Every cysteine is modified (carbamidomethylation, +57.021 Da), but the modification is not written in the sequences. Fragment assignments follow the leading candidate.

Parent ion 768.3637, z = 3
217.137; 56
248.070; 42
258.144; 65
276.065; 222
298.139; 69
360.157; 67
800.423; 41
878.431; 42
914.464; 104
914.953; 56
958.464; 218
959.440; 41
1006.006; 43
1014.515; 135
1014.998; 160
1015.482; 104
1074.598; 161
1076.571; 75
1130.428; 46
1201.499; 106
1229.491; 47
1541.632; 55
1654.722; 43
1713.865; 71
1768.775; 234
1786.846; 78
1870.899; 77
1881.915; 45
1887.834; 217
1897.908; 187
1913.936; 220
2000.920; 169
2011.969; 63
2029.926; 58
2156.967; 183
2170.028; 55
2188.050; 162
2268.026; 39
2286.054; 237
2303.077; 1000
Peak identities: none made
Best candidate: unknown

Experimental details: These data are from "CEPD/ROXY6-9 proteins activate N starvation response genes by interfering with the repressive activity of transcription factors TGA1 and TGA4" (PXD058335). The sample is from Arabidopsis thaliana. Sample conditions: strain: Col-0; material: root; treatment: biotin 150 µM, 1 h; extract: streptavidin pull-down of biotinylated proteins. The protease used was trypsin. Source instrument: Q Exactive HF. Fragments with a clear isotope pattern were recalculated as singly charged ions.